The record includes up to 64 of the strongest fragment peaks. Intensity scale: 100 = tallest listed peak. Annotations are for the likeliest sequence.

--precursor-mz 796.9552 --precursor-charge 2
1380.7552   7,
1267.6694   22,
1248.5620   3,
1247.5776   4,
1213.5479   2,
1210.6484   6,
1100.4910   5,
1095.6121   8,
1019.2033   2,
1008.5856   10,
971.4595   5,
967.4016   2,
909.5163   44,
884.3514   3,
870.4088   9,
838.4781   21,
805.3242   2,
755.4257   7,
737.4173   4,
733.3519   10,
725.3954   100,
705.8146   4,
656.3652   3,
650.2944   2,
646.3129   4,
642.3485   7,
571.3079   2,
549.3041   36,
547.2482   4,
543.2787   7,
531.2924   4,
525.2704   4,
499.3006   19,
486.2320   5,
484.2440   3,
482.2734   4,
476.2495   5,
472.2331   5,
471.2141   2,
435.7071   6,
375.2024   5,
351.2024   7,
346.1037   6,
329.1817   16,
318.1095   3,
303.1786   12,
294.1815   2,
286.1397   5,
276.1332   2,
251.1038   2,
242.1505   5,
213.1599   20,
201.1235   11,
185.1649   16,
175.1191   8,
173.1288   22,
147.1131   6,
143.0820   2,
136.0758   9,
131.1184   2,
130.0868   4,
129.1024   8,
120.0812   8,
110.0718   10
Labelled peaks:
ion	m/z
y1	175.1191
y4	499.3006
y6	725.3954
y7	838.4781
y8	909.5163
y9	1008.5856
y10	1095.6121
y11	1210.6484
y12	1267.6694
y13	1380.7552
b2	213.1599
b8	755.4257
y4-NH3	482.2734
b8-H2O	737.4173
a2	185.1649
internal-IGD	286.1397
Proposed peptide: VLIGDSVAIPEPNLR - 99%
Mods: none
Elemental formula: C71H121N19O22
Mass error: +1.6 ppm
Backbone bonds with an ion: 10 of 14
Species: Homo sapiens
Observed mass: 1591.896 Da
Residues the ladder does not order: V1-L2, P10-E11, P12-L14

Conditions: The sample was sourced from Homo sapiens. Dissociation method: HCD.